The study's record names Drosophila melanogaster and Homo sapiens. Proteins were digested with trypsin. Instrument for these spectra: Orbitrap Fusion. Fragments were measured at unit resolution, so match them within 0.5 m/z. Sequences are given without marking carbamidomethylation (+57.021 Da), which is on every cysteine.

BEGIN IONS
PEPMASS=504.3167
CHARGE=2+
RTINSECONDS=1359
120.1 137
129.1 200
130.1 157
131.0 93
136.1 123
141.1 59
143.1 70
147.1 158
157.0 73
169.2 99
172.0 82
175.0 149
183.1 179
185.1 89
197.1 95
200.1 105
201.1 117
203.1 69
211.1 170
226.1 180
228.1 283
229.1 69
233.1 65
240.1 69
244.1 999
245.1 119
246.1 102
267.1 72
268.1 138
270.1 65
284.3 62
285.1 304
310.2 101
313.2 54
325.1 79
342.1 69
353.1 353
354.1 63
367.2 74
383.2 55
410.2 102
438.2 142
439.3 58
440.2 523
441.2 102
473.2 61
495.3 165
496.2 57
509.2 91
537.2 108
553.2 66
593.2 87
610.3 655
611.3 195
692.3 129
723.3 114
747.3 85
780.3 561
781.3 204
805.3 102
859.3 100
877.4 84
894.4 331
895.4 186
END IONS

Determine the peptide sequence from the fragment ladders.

Given a precursor m/z of 504.3167 and a charge of 2+, the neutral mass equals 1006.619 Da.

y series, reading in from the C-terminus, initial value water plus a proton (19.018):
y1 147.1: +128.1 = K/Q
y2 244.1: +97.0 = P
y4 440.2: +196.1 = possibly P + V (order not shown)
y5 553.2: +113.0 = L/I
y6 610.3: +57.1 = G
y7 723.3: +113.0 = L/I
y8 780.3: +57.0 = G
y9 894.4: +114.1 = N
Spacing between the final y ion and MH+: 113.2 = L/I

In the b series, reading runs from the N-terminus and begins at a proton (1.007):
b2 228.1: +227.1 = possibly A + R, or K/Q + V, or L/I + N (order not shown)
b3 285.1: +57.0 = G

What the steps support is LNGLGL[gap 196.1]P(K/Q); they leave the rest open. Each L may be isoleucine.

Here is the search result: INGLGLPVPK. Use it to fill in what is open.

The gap of 196.1 is PV, calculated 196.121.
Whole peptide: calculated 1006.618 Da, measured 1006.619.

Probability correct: 0.99
Interpreted peaks: 147.1 (y1+), 244.1 (y2+), 440.2 (y4+), 553.2 (y5+), 610.3 (y6+), 723.3 (y7+), 780.3 (y8+), 894.4 (y9+), 228.1 (b2+), 285.1 (b3+), 129.1 (y1-H2O+), 226.1 (y2-H2O+), 325.1 (y3-H2O+), 211.1 (b2-NH3+), 267.1 (b3-H2O+), 268.1 (b3-NH3+), 438.2 (b5-NH3+), 200.1 (a2+), 495.3 (prec-H2O++), 439.3 (b5-NH3+ isotope), 441.2 (y4+ isotope), 611.3 (y6+ isotope), 781.3 (y8+ isotope), 895.4 (y9+ isotope)